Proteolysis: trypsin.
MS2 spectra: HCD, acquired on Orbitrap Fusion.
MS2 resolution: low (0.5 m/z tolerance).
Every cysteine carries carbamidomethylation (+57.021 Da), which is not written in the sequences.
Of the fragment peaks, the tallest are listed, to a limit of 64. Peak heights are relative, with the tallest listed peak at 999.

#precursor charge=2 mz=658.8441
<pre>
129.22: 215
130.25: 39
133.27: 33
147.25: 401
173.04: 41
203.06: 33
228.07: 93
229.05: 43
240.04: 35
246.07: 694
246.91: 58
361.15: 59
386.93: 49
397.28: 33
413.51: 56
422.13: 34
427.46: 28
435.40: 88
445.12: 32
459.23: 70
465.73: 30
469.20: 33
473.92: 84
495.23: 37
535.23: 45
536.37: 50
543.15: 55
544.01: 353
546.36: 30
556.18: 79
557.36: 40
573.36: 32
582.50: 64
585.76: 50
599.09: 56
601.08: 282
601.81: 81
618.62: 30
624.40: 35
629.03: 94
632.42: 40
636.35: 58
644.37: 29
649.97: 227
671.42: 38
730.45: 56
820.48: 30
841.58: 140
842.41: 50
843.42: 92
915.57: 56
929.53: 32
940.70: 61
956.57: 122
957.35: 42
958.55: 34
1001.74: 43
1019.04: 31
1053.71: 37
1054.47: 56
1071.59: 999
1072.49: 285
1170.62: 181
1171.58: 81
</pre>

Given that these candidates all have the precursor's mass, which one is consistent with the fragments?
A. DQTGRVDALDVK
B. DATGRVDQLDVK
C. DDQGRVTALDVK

C (DDQGRVTALDVK).

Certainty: 99%
Assigned peaks: 129.22 (y1-H2O), 147.25 (y1), 203.06 (a2), 228.07 (y2-H2O), 246.07 (y2), 361.15 (y3), 544.01 (y10++), 601.81 (y11++), 649.97 (parent-H2O++), 671.42 (b6), 843.42 (b8), 940.70 (y9-H2O), 956.57 (b9), 1054.47 (b10-NH3), 1071.59 (b10), 1072.49 (b10 13C), 1170.62 (b11), 1171.58 (b11 13C)